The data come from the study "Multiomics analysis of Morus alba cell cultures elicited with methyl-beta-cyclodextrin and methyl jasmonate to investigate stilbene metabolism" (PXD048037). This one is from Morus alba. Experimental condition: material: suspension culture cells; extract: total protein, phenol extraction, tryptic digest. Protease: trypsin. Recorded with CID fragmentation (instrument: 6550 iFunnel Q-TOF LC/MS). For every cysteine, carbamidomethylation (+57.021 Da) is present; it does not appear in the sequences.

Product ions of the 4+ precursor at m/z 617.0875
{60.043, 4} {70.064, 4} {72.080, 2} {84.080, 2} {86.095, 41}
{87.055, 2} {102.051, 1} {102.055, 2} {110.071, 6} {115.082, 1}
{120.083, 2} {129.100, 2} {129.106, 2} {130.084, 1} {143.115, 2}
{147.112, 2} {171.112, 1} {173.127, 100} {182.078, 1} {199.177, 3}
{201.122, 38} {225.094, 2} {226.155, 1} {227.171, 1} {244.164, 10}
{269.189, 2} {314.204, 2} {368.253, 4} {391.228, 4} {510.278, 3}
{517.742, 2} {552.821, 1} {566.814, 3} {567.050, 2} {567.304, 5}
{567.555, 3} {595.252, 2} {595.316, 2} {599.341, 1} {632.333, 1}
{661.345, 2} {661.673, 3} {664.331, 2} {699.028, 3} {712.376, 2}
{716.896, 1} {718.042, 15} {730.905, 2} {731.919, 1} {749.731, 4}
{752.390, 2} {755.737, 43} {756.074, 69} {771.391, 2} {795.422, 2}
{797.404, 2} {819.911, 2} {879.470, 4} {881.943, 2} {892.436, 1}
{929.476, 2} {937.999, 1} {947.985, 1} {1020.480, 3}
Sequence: SILGLSHGFLLGHLQSEGLDFPK (prob. 0.99)
Formula: C114H177N29O32
Theoretical neutral mass: 2464.3114 Da
Intensity explained: 86%
From protein: Acetohydroxy-acid reductoisomerase (L484_004803, W9R9X3)
Position in protein: 206-228
Neutral mass: 2464.321 Da
Termini: one end was not made by the enzyme
Assigned peaks: 60.043: a1 | 70.064: Imm-P | 84.080: Imm-K-17 | 86.095: Imm-L/I | 102.055: Imm-E | 110.071: Imm-H | 120.083: Imm-F | 129.100: y1-18 | 130.084: y1-17 | 147.112: y1 | 171.112: int. LG | 173.127: a2 | 201.122: b2 | 226.155: y2-18 | 244.164: y2 | 314.204: b3 | 391.228: y3 | 567.050: y21(4+) | 567.304: y10(2+) | 632.333: y17(3+) | 661.345: y18(3+) | 661.673: y18(3+) M+1 | 664.331: y12(2+) | 699.028: y19(3+) | 712.376: y13-17(2+) | 718.042: y20(3+) | 755.737: y21(3+) | 756.074: y21(3+) M+1 | 879.470: y16(2+) | 892.436: y8 | 947.985: y17(2+) | 1020.480: y9